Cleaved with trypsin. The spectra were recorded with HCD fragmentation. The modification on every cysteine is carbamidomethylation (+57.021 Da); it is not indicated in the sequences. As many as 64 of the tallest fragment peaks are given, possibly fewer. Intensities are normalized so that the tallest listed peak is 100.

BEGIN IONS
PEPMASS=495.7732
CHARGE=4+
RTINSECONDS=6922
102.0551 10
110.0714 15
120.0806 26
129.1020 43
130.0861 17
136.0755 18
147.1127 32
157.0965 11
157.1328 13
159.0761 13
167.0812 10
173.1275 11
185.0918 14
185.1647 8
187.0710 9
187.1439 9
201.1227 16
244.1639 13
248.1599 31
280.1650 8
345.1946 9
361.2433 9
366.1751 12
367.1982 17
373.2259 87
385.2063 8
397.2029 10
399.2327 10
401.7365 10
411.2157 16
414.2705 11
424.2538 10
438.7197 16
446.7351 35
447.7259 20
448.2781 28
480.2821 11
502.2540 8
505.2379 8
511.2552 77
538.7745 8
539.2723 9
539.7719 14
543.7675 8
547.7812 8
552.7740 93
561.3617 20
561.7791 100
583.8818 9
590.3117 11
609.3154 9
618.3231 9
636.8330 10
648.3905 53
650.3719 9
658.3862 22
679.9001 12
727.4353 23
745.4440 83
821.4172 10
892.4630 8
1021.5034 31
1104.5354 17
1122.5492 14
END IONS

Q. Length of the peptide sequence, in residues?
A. A total of 18 residues.

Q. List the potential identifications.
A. LDHVRAEAETLPSLSITK
Match confidence: 99%

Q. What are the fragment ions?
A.
b(10)++: 561.7791
b(10)-H2O++: 552.7740
y(7)++: 373.2259
y(7): 745.4440
b(9)++: 511.2552
y(6): 648.3905
y(1)-H2O: 129.1020
b(8)++: 446.7351
y(1): 147.1127
b(9): 1021.5034
y(2): 248.1599
y(4): 448.2781
y(7)-H2O: 727.4353
y(5): 561.3617
y(1)-NH3: 130.0861
b(10)-H2O: 1104.5354
b(7)++: 411.2157
a(2): 201.1227
immonium H: 110.0714
PS internal: 185.0918
b(10): 1122.5492
b(3): 366.1751
PS-CO internal: 157.0965
PS-H2O internal: 167.0812
immonium E: 102.0551
b(7): 821.4172
b(11)-H2O++: 609.3154
b(11)++: 618.3231
y(3): 361.2433
PSLS internal: 385.2063
b(8): 892.4630
b(9)-H2O++: 502.2540